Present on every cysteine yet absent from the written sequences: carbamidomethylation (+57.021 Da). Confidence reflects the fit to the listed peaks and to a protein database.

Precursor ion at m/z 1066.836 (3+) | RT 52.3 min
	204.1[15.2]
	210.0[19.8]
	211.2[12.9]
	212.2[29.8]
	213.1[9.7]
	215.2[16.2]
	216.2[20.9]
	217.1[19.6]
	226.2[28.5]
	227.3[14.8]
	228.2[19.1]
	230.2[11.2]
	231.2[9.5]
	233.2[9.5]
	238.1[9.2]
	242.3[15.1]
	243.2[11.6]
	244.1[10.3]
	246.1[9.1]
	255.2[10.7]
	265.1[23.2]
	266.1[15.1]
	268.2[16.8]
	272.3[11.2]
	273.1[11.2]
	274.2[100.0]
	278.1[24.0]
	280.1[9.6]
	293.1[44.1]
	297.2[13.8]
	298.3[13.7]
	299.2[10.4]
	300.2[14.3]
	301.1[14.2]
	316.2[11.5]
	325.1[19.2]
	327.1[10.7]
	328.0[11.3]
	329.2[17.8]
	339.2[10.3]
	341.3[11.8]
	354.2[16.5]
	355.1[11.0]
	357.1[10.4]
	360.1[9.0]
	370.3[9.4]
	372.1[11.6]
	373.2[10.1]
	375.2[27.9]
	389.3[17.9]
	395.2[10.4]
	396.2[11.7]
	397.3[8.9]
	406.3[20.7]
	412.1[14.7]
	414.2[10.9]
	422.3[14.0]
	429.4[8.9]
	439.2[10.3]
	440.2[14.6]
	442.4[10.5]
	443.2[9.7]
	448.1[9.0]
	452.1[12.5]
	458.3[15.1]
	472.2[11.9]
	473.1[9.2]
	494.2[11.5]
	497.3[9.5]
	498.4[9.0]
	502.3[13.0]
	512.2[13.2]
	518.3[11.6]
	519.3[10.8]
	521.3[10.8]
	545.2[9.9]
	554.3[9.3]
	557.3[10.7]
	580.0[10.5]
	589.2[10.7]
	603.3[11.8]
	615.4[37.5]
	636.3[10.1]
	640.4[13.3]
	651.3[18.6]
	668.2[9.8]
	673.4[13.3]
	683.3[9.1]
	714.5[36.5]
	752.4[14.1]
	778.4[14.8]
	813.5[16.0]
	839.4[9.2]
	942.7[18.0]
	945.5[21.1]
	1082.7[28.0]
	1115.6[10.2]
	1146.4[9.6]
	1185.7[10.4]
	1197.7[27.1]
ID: LCWNKQDPNYLATMAMDGM(ox)EVVILDVR (65%) or LCWNKQDPNYLATMAM(ox)DGMEVVILDVR (15%) or LCWNKQDPNYLATM(ox)AMDGMEVVILDVR (5%)
The doubt is over which residue is modified.
Protein match: DDB1- and CUL4-associated factor 7 (DCAF7, P61962)
Position in protein: 227-253
Organism: Homo sapiens
Marked peaks under the best match: 389.3 y3 | 502.3 y4 | 615.4 y5 | 714.5 y6 | 813.5 y7 | 942.7 y8 | 945.5 b7 | 752.4 b12++ | 274.2 b2 or y2

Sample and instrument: The sample analysed here came from Homo sapiens. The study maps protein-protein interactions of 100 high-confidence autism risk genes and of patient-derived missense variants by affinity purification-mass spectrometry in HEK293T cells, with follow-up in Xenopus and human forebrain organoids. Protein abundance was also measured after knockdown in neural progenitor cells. Enzyme used for proteolysis: trypsin. Acquired with HCD fragmentation. Low-resolution MS/MS; allow 0.5 m/z on fragment masses.